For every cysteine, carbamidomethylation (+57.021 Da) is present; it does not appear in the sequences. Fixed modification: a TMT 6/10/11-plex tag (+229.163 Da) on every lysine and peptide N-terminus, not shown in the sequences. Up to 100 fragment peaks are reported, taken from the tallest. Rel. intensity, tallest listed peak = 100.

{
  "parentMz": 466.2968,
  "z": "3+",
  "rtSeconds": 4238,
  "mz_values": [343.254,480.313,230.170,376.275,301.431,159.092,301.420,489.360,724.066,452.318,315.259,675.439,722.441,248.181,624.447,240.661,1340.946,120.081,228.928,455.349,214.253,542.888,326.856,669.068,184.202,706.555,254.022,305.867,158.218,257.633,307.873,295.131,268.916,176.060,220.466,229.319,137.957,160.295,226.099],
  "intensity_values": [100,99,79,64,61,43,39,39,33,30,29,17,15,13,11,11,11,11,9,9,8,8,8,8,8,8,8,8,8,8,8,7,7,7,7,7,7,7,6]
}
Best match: LHIEWIK (prob. 95%)
Molecular formula: C62[13C]8H111N13[15N]2O14
Share of listed intensity explained: 61%
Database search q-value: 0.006
Protein match: Protocadherin Fat 3 (Fat3, Q8BNA6)
Residues: 1344-1350
Protein's organism: Mus musculus
Observed mass: 1395.869 Da
Residues the ladder does not order: I3-E4
Assigned peaks: 159.09 immonium W, 230.17 cleaved tag, 240.66 b(2)²⁺, 315.26 a(1), 343.25 b(1), 376.28 y(1), 452.32 a(2), 480.31 b(2), 489.36 y(2), 675.44 y(3), 722.44 b(4)

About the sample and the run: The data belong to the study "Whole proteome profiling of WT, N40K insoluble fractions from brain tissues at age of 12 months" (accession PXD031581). The sample was sourced from Mus musculus. Conditions of this sample: run type: fraction series; material: hippocampus; time: 12 months of age; extract: RIPA-insoluble fraction (8 M urea, 2% SDS); tmt mix: wild type and N40K transgenic; fraction: 32. Enzyme used for proteolysis: trypsin. Instrument: Q Exactive HF, HCD.